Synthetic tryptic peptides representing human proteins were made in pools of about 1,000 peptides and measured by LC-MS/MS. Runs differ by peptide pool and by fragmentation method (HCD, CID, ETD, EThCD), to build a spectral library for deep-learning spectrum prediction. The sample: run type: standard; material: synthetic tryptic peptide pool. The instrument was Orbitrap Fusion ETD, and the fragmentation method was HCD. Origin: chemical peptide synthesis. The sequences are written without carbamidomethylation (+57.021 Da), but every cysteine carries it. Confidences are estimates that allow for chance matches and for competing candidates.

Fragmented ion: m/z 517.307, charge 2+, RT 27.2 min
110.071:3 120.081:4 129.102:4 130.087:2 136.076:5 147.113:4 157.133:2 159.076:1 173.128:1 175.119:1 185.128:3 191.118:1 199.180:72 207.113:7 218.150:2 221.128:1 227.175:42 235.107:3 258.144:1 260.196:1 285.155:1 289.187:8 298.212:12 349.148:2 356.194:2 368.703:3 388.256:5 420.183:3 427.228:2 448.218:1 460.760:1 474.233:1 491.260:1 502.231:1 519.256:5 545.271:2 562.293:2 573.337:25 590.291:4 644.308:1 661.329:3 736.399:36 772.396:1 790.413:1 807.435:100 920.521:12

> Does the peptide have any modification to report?
No, none to report.

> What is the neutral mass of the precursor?
Using (m/z − 1.00728) × 2, the mass is 1032.599 Da.

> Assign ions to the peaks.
{"y8": 807.435, "a2": 199.180, "b2": 227.175, "y7": 736.399, "y6": 573.337, "y9": 920.521, "b3": 298.212, "y3": 289.187, "int. AY-CO": 207.113, "imm. Y": 136.076, "y4": 388.256, "y1-H2O": 129.102, "y1": 147.113, "int. LA": 185.128, "y7^2+": 368.703, "int. AYGQ": 420.183, "int. AY": 235.107, "int. LA-CO": 157.133, "y2": 218.150, "int. YGQ": 349.148, "y1-NH3": 130.087, "int. GQVA": 356.194, "y8-NH3": 790.413, "y9^2+": 460.760, "int. GQV": 285.155, "int. YGQV": 448.218}

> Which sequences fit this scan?
LLAYGQVAAK
Confidence: 0.99

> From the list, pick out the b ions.
b2 and b3.